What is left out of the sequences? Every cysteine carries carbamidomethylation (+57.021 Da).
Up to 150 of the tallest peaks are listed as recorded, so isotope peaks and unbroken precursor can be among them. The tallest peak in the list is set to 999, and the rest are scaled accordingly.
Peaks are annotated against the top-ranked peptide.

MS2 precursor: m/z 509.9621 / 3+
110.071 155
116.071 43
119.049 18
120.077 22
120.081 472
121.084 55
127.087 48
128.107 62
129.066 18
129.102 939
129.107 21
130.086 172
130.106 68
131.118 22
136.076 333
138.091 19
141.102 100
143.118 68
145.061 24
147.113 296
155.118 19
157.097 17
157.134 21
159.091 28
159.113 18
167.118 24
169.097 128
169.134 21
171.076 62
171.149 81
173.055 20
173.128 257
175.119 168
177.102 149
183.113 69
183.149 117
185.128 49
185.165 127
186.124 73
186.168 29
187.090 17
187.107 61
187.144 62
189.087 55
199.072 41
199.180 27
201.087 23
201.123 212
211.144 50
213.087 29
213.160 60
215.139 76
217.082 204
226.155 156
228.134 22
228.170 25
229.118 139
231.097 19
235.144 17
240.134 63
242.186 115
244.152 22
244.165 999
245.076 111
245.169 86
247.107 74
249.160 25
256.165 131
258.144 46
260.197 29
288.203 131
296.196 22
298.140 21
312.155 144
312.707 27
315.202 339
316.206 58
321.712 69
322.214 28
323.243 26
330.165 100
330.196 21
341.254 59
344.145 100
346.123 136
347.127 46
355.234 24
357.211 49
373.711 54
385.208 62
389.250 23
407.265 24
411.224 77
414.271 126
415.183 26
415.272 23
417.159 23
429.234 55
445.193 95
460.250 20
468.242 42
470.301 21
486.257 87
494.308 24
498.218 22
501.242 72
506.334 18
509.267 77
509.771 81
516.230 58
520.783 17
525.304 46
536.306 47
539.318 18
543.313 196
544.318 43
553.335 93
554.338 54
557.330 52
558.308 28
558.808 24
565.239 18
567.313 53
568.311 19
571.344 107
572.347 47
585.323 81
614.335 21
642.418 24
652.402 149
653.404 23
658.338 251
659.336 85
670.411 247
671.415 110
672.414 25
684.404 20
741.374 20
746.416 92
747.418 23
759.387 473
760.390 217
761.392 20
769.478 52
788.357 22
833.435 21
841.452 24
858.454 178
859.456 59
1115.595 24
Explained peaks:
* 147.11 = y1 +K
* 244.17 = y2 +P
* 315.20 = y3 +A
* 414.27 = y4 +V
* 543.31 = y5 +E
* 658.34 = y6 +D
* 759.39 = y7 +T
* 858.45 = y8 +V
* 242.19 = b2 +IK
* 341.25 = b3 +V
* 470.30 = b4 +E
* 571.34 = b5 +T
* 670.41 = b6 +V
* 769.48 = b7 +V
* 129.10 = y1-18
* 130.09 = y1-17
* 226.16 = y2-18
* 525.30 = y5-18
* 741.37 = y7-18
* 520.78 = y10-18^2
* 323.24 = b3-18
* 553.34 = b5-18
* 652.40 = b6-18
* 642.42 = a6
* 312.16 = int VET-18
* 330.17 = int VET
* 344.15 = int DEV
* 346.12 = int TDE
* 357.21 = int KVE
* 415.18 = int DEVA
* 429.23 = int VETV
* 445.19 = int VTDE
* 130.11 = y1-18 M+1
* 245.17 = y2 M+1
* 316.21 = y3 M+1
* 347.13 = int TDE M+1
* 415.27 = y4 M+1
* 544.32 = y5 M+1
* 554.34 = b5-18 M+1
* 572.35 = b5 M+1
* 653.40 = b6-18 M+1
* 659.34 = y6 M+1
* 671.42 = b6 M+1
* 672.41 = b6 M+2
* 760.39 = y7 M+1
* 761.39 = y7 M+2
* 859.46 = y8 M+1
Candidate peptides:
- IKVETVVTDEVAPK (99%)
Elemental formula: C68H118N16O23
Mass error: +5.8 ppm
Intensity explained: 52%
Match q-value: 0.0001
Protein match: Nitrogen regulatory protein P-II (glnB_1, C7G5D5)
Protein positions: 59-72
Protein's organism: Roseburia intestinalis
Measured neutral mass: 1526.864 Da

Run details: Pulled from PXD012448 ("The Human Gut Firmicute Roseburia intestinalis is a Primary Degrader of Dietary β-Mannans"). Sample from Roseburia intestinalis L1-82. Sample conditions: strain: L1-82; genome: PRJNA30005; medium: YCFA with 0.5% glucose; time: mid-exponential phase. The protease here was trypsin. MS/MS on Q Exactive, fragmentation by HCD.